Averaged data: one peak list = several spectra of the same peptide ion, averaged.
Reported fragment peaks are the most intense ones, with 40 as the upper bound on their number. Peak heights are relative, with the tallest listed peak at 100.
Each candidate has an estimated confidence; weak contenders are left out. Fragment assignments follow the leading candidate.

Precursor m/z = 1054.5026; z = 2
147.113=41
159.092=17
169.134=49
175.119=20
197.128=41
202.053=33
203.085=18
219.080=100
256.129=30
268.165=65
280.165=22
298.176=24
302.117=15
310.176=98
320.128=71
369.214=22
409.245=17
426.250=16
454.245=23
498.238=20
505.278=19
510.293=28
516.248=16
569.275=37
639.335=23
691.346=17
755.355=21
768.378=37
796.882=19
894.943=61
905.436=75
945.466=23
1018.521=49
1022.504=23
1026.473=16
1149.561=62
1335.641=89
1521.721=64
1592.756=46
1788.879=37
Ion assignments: y1 (147.113); Imm-W (159.092); internal PV-CO (169.134); internal PV (197.128); b2 (219.080); b3-CH4SO (256.129); internal PVA (268.165); internal TPV-H2O (280.165); internal TPV (298.176); b3-H2O (302.117); y2 (310.176); b3 (320.128); internal TPVA (369.214); y3 (409.245); internal PVAW (454.245); b5-H2O (498.238); y4 (510.293); b5 (516.248); b6-H2O (569.275); y5 (639.335); b7-H2O (755.355); y6 (768.378); y12^2+ (796.882); y14^2+ (894.943); y7 (905.436); y15^2+ (945.466); y8 (1018.521); prec-CH4SO^2+ (1022.504); b9-CH4SO (1026.473); y9 (1149.561); y10 (1335.641); y11 (1521.721); y12 (1592.756); y14 (1788.879)
Ranked matches: {"AM[Oxidation]TPVAWWMLHEETVYK": "99%"}
Mods: oxidation on M2; Calculated mass: 2106.9907 Da; Intensity explained: 92%; Backbone bonds with an ion: 14 of 16; Species: Escherichia coli

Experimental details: Sample source (organism): Escherichia coli. The fragmentation method was HCD.